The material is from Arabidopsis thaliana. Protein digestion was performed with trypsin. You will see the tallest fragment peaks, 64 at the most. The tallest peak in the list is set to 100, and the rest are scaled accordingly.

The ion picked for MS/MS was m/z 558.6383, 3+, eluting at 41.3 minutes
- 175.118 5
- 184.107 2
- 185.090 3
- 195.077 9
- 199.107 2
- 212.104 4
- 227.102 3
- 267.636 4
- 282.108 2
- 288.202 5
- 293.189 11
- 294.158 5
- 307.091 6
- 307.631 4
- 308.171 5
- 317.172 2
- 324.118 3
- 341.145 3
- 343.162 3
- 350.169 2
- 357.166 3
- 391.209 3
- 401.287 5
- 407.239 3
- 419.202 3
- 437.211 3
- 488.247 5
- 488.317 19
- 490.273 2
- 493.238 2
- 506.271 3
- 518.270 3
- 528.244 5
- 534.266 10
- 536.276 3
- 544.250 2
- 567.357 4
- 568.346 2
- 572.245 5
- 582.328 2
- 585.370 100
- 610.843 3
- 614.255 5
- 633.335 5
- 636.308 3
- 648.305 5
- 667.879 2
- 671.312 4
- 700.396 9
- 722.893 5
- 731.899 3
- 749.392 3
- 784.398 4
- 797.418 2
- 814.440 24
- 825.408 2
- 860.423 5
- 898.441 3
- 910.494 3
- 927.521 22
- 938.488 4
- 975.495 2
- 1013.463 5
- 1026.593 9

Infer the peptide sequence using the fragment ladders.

Precursor m/z = 558.6383, charge = 3+, neutral mass = 1672.893 Da.

y ions in order from the C-terminus, measured from water plus a proton (19.018):
y1 175.118: +156.100 = R
y2 288.202: +113.084 = L/I
y3 401.287: +113.085 = L/I
y4 488.317: +87.030 = S
y5 585.370: +97.053 = P
y6 700.396: +115.026 = D
y7 814.440: +114.044 = N
y8 927.521: +113.081 = L/I
y9 1026.593: +99.072 = V
End of the y ladder to MH+: 647.31 = a gap (residues unknown)

Starting from a proton (1.007), the b series reads from the N-terminus:
b2 212.104: +211.097 = perhaps N + P (order unknown)
b3 341.145: +129.041 = E
b ion 648.305: +307.160 = a gap (residues unknown)

Sequence with mass gaps: <211.097>E<307.160>VLNDPSLLR. Any L could be I.

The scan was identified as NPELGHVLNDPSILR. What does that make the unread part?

NP weighs 211.096, for the gap of 211.097.
LGH weighs 307.164, for the gap of 307.160.
Calculated mass 1672.890 Da; observed 1672.893 Da.

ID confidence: 0.99
What each peak is: y5 (585.370), y7 (814.440), y8 (927.521), y4 (488.317), y5++ (293.189), internal PELGH (534.266), y9 (1026.593), y6 (700.396), b2-NH3 (195.077), internal LGH (308.171), y1 (175.118), y2 (288.202), y3 (401.287), b6 (648.305), y13-H2O++ (722.893), internal PELGHV (633.335), y5-H2O (567.357), b2 (212.104), b3-NH3 (324.118), y13++ (731.899), internal PE (227.102), internal PS (185.090), y8-NH3 (910.494), internal ELGH (437.211), b3 (341.145), internal LND (343.162), y11++ (610.843), internal LGHV (407.239), internal PE-CO (199.107), y7-NH3 (797.418), y10++ (582.328), y5-NH3 (568.346), b5-H2O (493.238), a2 (184.107)